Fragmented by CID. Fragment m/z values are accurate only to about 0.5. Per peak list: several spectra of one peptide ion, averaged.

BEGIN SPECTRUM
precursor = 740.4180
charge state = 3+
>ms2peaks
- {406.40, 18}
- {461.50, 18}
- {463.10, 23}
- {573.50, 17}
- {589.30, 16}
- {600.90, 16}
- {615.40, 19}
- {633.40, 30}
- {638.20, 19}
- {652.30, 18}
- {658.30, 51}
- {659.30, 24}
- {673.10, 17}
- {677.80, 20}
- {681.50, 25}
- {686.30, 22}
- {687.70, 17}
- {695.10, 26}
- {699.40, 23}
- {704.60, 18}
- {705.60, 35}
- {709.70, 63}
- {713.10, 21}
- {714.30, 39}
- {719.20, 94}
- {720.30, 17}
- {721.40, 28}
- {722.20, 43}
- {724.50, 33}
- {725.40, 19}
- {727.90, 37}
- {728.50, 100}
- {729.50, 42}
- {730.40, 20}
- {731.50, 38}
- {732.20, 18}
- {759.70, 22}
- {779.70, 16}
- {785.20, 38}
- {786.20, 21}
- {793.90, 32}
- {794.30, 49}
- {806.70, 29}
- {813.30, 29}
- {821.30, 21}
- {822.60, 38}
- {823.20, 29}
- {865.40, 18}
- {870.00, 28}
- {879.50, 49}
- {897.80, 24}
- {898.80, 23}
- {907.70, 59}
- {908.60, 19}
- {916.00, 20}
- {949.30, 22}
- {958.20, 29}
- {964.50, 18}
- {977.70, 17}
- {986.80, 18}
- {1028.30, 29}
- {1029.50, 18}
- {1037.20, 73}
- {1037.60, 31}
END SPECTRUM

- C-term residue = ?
  That is lysine (K).

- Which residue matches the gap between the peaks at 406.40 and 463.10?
  The match is glycine (G): gap 56.70, residue mass 57.02.

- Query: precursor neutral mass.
  It is 2218.232 Da, since (m/z − 1.00728) × 3 gives that value.

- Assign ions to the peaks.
  - y4, 406.40
- y5, 463.10
- y7, 633.40
- b15^2, 695.10
- b17^2, 794.30
- b18^2, 822.60
- b19^2, 879.50
- b20^2, 907.70
- b21^2, 958.20
- b22^2, 986.80
- b23^2, 1037.20

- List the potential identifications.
  IGHGGTLDPLASGVLVVGLGTGTK
Confidence in the match: 99%
Next best: none found